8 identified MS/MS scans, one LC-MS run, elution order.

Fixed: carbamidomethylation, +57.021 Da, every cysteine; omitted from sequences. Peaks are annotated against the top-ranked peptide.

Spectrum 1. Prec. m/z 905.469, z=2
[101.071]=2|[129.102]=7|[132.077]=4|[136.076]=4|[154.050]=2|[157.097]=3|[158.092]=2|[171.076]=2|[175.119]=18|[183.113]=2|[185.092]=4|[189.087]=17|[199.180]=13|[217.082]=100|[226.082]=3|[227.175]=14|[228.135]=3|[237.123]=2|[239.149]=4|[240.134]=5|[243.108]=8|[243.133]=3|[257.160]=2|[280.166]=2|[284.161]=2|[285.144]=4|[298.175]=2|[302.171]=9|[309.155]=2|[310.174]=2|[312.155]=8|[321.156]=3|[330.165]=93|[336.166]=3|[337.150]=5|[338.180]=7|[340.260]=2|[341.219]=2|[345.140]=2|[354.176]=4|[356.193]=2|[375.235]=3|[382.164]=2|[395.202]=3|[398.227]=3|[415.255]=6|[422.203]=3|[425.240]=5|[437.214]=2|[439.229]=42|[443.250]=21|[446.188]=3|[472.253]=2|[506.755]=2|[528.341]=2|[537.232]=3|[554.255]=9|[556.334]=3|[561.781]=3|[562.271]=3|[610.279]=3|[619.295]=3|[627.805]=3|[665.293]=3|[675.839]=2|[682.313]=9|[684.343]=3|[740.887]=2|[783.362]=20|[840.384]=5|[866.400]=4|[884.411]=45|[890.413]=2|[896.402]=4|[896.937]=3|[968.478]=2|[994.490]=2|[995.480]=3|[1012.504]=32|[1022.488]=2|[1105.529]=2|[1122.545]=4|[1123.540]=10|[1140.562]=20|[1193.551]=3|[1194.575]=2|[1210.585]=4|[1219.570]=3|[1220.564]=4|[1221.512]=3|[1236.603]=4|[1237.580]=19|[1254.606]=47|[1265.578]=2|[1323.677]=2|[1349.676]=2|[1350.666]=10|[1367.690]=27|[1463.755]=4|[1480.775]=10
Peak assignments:
101.07  Q immonium
136.08  Y immonium
158.09  y1-NH3+
175.12  y1+
189.09  a2+
199.18  internal IL-CO
217.08  b2+
227.18  internal IL
228.14  internal LN
243.11  internal NQ
243.13  internal EI
257.16  internal QK
302.17  a3+
312.16  b3-H2O+
321.16  y2-NH3+
330.17  b3+
338.18  y2+
340.26  internal ILL
341.22  internal LLN
345.14  internal TQD
356.19  internal LNQ
415.26  a4+
422.20  y3-NH3+
425.24  b4-H2O+
439.23  y3+
443.25  b4+
446.19  internal TTQD
472.25  internal NQKT
506.76  y8++
528.34  a5+
537.23  y4-NH3+
554.26  y4+
556.33  b5+
561.78  y9-H2O++
562.27  y9-NH3++
619.30  y10-NH3++
627.81  y10++
665.29  y5-NH3+
675.84  y11-NH3++
682.31  y5+
684.34  y11++
740.89  y12++
783.36  y6+
866.40  y7-H2O+
884.41  y7+
994.49  y8-H2O+
995.48  y8-NH3+
1012.50  y8+
1122.55  y9-H2O+
1123.54  y9-NH3+
1140.56  y9+
1236.60  y10-H2O+
1237.58  y10-NH3+
1254.61  y10+
1349.68  y11-H2O+
1350.67  y11-NH3+
1367.69  y11+
1463.76  y12-NH3+
1480.78  y12+
Putative peptide: SEILLNQKTTQDTYR [0.99]

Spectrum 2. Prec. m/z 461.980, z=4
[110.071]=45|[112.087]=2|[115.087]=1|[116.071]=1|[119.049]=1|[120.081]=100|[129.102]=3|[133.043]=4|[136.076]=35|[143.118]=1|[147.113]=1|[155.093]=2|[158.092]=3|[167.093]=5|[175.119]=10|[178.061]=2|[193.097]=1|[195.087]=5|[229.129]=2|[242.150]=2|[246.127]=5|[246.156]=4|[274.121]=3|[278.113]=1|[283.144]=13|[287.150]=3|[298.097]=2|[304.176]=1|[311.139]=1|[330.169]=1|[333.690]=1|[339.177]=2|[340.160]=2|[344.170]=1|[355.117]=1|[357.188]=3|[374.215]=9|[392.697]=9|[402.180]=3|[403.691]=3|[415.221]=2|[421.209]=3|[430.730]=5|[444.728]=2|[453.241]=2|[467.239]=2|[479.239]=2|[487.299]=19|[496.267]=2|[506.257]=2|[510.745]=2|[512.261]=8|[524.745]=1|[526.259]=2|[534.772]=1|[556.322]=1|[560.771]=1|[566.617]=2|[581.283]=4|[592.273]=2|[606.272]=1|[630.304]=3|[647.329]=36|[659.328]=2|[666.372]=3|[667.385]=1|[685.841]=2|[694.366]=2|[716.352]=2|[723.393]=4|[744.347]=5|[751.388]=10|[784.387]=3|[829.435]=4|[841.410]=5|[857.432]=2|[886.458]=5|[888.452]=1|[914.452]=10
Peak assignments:
110.07  H immonium
112.09  R-NH3 immonium
120.08  F immonium
133.04  C(cam) immonium
136.08  Y immonium
158.09  y1-NH3+
167.09  internal GH-CO
175.12  y1+
195.09  internal GH
229.13  y2-NH3+
242.15  internal LQ
246.13  internal CL-CO
246.16  y2+
274.12  internal CL
278.11  internal GYG
283.14  a2+
298.10  internal HC
304.18  internal FR
311.14  b2+
355.12  internal GHC
357.19  y3-NH3+
374.22  y3+
392.70  y6++
402.18  internal CLQ
421.21  y7++
467.24  internal YFR
487.30  y4+
506.26  y9++
512.26  y13+++
566.62  y14+++
630.30  y5-NH3+
647.33  y5+
685.84  y12-NH3++
784.39  y6+
841.41  y7+
Putative peptide: FYFRGYGLGHCLQAR [0.99]

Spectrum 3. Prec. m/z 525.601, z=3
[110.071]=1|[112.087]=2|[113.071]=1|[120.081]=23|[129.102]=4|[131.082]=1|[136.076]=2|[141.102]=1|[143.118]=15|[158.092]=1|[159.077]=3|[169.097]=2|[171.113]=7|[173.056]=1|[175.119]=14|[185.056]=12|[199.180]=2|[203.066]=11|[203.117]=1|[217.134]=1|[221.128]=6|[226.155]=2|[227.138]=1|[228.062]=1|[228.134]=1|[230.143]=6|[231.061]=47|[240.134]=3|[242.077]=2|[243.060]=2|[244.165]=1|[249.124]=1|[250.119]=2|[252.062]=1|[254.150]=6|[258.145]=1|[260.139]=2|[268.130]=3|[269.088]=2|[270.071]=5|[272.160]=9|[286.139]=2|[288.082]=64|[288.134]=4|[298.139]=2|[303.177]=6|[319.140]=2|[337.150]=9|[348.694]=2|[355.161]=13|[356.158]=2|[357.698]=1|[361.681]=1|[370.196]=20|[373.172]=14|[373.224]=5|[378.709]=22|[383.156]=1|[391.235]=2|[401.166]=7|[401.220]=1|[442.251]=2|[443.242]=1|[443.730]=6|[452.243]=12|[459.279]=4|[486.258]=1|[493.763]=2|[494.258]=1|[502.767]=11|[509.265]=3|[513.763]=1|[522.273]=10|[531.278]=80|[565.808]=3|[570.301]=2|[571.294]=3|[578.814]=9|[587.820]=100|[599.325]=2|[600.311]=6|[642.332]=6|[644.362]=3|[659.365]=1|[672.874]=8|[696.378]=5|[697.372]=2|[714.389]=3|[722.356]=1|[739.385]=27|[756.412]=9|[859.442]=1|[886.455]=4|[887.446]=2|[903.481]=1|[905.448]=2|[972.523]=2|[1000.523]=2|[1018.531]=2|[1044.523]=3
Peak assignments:
112.09  R-NH3 immonium
120.08  F immonium
131.08  internal GT-CO
141.10  internal PA-CO
143.12  internal GI-CO
158.09  y1-NH3+
159.08  internal GT
169.10  internal PA
171.11  internal GI
173.06  internal DG
175.12  y1+
203.07  a2+
221.13  internal TF-CO
230.14  y4++
231.06  b2+
249.12  internal TF
254.15  internal LGT-H2O
270.07  b3-H2O+
272.16  internal LGT
286.14  internal DGI
288.08  b3+
298.14  internal PAE
303.18  y3+
370.20  y7-NH3++
373.17  a4+
378.71  y7++
383.16  b4-H2O+
401.17  b4+
442.25  y4-NH3+
443.24  y8-H2O++
443.73  y8-NH3++
452.24  y8++
459.28  y4+
493.76  y9-H2O++
494.26  y9-NH3++
502.77  y9++
522.27  y10-H2O++
531.28  y10++
571.29  y5-NH3+
578.81  y11-H2O++
587.82  y11++
642.33  y6-NH3+
644.36  y12++
672.87  y13++
739.39  y7-NH3+
756.41  y7+
886.46  y8-NH3+
903.48  y8+
1044.52  y10-NH3+
Putative peptide: DDGILGTFPAERGAR [0.99]

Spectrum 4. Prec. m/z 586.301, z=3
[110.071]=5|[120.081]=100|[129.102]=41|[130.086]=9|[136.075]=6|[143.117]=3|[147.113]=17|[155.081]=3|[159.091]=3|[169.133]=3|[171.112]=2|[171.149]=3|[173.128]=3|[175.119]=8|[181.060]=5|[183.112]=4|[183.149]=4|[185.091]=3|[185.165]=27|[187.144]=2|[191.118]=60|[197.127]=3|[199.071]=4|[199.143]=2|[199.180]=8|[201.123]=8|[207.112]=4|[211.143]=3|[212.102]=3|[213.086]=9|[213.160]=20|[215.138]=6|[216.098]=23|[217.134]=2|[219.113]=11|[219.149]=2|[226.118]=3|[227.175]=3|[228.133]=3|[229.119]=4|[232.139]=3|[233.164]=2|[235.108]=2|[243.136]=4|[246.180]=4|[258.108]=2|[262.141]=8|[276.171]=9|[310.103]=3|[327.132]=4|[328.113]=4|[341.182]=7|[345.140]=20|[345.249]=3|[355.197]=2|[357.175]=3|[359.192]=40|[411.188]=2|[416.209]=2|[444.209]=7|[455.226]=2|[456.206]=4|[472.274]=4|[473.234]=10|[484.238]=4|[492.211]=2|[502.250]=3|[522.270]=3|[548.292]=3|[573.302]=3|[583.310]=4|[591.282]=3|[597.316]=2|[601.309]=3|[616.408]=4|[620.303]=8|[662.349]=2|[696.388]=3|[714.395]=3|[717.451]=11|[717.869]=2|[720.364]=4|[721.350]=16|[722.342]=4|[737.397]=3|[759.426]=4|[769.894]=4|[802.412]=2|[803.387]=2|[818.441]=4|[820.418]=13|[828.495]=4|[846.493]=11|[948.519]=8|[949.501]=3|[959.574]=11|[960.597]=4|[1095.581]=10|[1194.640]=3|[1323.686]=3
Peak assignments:
120.08  F immonium
129.10  y1-H2O+
130.09  y1-NH3+
147.11  y1+
173.13  internal VT-CO
183.11  internal VT-H2O
185.09  internal PD-CO
191.12  a2+
201.12  internal VT
207.11  internal FS-CO
212.10  internal NP
213.09  internal PD
216.10  internal SQ
219.11  b2+
229.12  internal EV
235.11  internal FS
258.11  internal QE
262.14  y2+
276.17  internal FK
327.13  internal NPD
341.18  y3-H2O+
345.14  internal SQE
357.18  internal QEV
359.19  y3+
444.21  internal SQEV
455.23  y4-H2O+
456.21  y4-NH3+
473.23  y4+
492.21  internal FSQE
548.29  y9++
620.30  y5+
662.35  y11++
717.87  y12-NH3++
721.35  y6+
769.89  y13++
802.41  y7-H2O+
803.39  y7-NH3+
820.42  y7+
948.52  y8+
1095.58  y9+
1194.64  y10+
1323.69  y11+
Putative peptide: AFSQEVFKVTFNPDK [0.99]

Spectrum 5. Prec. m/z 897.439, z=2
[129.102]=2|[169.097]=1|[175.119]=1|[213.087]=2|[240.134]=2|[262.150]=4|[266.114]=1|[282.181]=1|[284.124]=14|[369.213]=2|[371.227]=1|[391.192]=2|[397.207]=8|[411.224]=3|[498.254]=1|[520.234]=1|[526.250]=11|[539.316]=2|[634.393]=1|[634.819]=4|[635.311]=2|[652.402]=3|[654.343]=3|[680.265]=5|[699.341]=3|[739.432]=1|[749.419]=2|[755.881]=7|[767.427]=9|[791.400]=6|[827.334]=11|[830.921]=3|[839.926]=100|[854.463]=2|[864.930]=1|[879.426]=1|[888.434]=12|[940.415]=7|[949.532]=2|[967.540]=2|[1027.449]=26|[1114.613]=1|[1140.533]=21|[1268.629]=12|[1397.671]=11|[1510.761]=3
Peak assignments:
169.10  internal PA
175.12  y1+
213.09  b2+
262.15  y2+
266.11  b3-H2O+
282.18  internal PAL
284.12  b3+
369.21  a4+
371.23  internal LEK
391.19  y3+
397.21  b4+
411.22  internal PALE
498.25  a5+
520.23  y4+
526.25  b5+
539.32  internal PALEK
634.82  y10++
652.40  internal PALEKL
654.34  b6+
680.27  y5+
699.34  y11++
739.43  a7+
749.42  b7-H2O+
755.88  y12++
767.43  b7+
791.40  y13++
827.33  y6+
830.92  y14-H2O++
839.93  y14++
854.46  b8+
888.43  precursor-H2O++
940.42  y7+
949.53  b9-H2O+
967.54  b9+
1027.45  y8+
1114.61  b10+
1140.53  y9+
1268.63  y10+
1397.67  y11+
1510.76  y12+
Putative peptide: DPALEKLSLFCEESR [0.99]

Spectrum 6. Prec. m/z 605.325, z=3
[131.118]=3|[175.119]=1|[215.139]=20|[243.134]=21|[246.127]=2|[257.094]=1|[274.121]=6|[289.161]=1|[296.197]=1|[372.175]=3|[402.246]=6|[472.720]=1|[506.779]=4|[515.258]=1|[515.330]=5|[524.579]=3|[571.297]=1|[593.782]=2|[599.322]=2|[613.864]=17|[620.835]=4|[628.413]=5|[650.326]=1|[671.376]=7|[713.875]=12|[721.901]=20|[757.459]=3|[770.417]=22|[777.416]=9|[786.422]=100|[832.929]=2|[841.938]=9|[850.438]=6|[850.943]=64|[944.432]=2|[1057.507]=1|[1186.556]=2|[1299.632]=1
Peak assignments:
175.12  y1+
215.14  a2+
243.13  b2+
289.16  y2+
372.18  b3+
402.25  y3+
472.72  b8++
515.33  y4+
593.78  b10++
599.32  precursor-H2O+++
613.86  y10++
628.41  y5+
650.33  b11++
671.38  y11++
721.90  y12++
757.46  y6+
777.42  y13-H2O++
786.42  y13++
841.94  y14-H2O++
850.94  y14++
944.43  b8+
1057.51  b9+
1186.56  b10+
1299.63  b11+
Putative peptide: IEETDARELELILNR [0.99]

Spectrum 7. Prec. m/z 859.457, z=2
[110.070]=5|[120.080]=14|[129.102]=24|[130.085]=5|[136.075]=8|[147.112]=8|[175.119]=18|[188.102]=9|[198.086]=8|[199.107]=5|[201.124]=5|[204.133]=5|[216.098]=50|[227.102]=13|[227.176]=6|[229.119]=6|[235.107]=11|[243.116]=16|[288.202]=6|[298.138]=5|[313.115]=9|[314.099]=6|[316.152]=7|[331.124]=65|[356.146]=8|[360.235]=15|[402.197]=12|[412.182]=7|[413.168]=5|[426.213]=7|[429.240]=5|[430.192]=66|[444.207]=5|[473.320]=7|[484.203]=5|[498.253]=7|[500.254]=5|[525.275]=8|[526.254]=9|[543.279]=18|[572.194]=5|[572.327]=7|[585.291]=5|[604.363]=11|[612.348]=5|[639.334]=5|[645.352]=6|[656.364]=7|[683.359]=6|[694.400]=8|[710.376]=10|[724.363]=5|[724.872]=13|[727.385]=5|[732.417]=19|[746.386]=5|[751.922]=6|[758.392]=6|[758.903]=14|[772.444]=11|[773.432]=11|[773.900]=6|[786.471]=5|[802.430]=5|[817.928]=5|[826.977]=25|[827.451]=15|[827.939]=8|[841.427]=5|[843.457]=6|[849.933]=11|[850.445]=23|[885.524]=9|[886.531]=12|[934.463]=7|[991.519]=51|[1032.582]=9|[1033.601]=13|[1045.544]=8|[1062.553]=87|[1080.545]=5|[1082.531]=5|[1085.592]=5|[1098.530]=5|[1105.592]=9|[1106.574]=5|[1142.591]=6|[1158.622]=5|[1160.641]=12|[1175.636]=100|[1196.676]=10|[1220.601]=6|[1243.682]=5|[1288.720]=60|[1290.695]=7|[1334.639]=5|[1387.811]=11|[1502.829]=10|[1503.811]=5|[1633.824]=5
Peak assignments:
129.10  y1-H2O+
130.09  y1-NH3+
147.11  y1+
188.10  a2+
198.09  b2-H2O+
204.13  y2+
216.10  b2+
227.18  internal IL
298.14  internal TDV-H2O
313.12  b3-H2O+
314.10  b3-NH3+
316.15  internal TDV
331.12  b3+
360.24  y3+
402.20  a4+
412.18  b4-H2O+
413.17  b4-NH3+
430.19  b4+
473.32  y4+
525.28  b5-H2O+
526.25  b5-NH3+
543.28  b5+
604.36  y5+
639.33  b6-NH3+
656.36  b6+
694.40  y12++
710.38  b7-NH3+
727.39  b7+
732.42  y6+
751.92  y13++
802.43  y14++
841.43  b8-NH3+
843.46  y7-NH3+
850.45  precursor-H2O++
991.52  y8+
1045.54  y9-NH3+
1062.55  y9+
1158.62  y10-NH3+
1175.64  y10+
1288.72  y11+
1387.81  y12+
1502.83  y13+
Putative peptide: NTDVILAMQQMIRGK [0.99]

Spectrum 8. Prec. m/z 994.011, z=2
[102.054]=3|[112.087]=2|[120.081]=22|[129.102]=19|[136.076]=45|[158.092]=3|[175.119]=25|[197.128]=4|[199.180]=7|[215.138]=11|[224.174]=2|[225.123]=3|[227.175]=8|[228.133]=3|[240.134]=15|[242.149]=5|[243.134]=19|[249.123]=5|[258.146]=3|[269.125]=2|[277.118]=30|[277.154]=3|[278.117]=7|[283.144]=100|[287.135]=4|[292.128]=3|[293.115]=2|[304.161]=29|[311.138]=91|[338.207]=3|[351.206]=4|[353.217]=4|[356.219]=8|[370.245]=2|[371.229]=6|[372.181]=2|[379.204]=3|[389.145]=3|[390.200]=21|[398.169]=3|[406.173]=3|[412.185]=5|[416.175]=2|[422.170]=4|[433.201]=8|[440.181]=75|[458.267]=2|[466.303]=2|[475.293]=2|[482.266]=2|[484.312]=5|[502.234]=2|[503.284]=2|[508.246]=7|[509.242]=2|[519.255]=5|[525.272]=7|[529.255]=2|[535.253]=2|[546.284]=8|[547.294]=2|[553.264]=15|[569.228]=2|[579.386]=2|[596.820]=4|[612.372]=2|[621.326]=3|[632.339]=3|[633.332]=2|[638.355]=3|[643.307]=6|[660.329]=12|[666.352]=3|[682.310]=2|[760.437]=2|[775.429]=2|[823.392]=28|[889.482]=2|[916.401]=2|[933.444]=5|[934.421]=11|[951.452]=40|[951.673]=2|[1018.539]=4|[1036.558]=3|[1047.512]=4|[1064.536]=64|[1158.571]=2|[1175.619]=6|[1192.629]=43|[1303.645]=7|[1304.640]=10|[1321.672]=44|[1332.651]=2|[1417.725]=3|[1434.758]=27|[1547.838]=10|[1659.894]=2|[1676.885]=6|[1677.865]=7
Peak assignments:
102.05  E immonium
112.09  R-NH3 immonium
120.08  F immonium
136.08  Y immonium
158.09  y1-NH3+
175.12  y1+
199.18  internal LL-CO
215.14  internal EL-CO
225.12  internal EL-H2O
227.18  internal LL
228.13  internal NL
240.13  internal EK-H2O
242.15  internal LQ
243.13  internal EL
249.12  internal FE-CO
258.15  internal EK
277.12  internal FE
283.14  a2+
287.14  y2-NH3+
292.13  internal QY
304.16  y2+
311.14  b2+
338.21  internal ELL-H2O
353.22  internal LEK-H2O
356.22  internal ELL
370.25  internal KLQ
371.23  internal LEK
390.20  internal FEL
406.17  internal QYN
412.19  a3+
416.18  y3-NH3+
422.17  b3-H2O+
433.20  y3+
440.18  b3+
484.31  internal LLEK
503.28  internal FELL
519.26  internal LQYN
525.27  a4+
529.26  y4-NH3+
535.25  b4-H2O+
546.28  y4+
553.26  b4+
596.82  y9++
638.36  a5+
643.31  y5-NH3+
660.33  y5+
666.35  b5+
823.39  y6+
933.44  y7-H2O+
934.42  y7-NH3+
951.45  y7+
1047.51  y8-NH3+
1064.54  y8+
1192.63  y9+
1304.64  y10-NH3+
1321.67  y10+
1417.73  y11-NH3+
1434.76  y11+
1547.84  y12+
1676.89  y13+
Putative peptide: YFELLEKLQYNLEER [0.99]

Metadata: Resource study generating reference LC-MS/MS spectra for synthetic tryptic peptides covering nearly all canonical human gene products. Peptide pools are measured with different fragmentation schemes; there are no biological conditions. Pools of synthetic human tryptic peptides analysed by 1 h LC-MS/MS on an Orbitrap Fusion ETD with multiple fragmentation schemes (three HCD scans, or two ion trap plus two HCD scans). Conditions of this sample: run type: standard. The fragments were produced by HCD. The sample consists of synthetic peptides.